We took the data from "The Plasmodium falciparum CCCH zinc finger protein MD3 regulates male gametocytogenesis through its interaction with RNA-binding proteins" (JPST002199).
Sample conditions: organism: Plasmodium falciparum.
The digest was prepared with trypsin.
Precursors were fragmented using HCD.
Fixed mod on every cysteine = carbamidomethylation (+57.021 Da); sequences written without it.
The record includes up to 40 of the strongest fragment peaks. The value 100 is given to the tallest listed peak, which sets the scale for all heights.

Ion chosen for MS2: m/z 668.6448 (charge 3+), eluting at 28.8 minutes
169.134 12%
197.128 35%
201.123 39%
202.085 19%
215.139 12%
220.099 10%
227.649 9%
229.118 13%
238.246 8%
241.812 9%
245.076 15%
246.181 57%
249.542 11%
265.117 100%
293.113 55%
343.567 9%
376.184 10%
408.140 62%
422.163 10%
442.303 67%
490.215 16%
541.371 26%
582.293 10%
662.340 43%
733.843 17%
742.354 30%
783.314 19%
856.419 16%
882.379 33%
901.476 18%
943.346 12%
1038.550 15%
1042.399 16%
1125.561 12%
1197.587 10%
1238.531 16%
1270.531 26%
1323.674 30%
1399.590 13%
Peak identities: 246.181 = y2 +VK; 442.303 = y4 +PV; 541.371 = y5 +V; 901.476 = y8 +NMD; 1323.674 = y12; 662.340 = y12^2+; 742.354 = y13^2+ +C; 856.419 = y15^2+ +DI; 293.113 = b2 +YE; 408.140 = b3 +D; 733.843 = y13-17^2+; 265.117 = a2; 169.134 = int. VP-28; 197.128 = int. VP; 201.123 = int. DI-28; 229.118 = int. DI; 245.076 = int. ED
Proposed peptides:
1) YEDICPTSHNMDVPVVK - 99%
Modified residues: only the fixed ones; Molecular formula: C86H134N22O29S2; Monoisotopic mass: 2002.9128 Da; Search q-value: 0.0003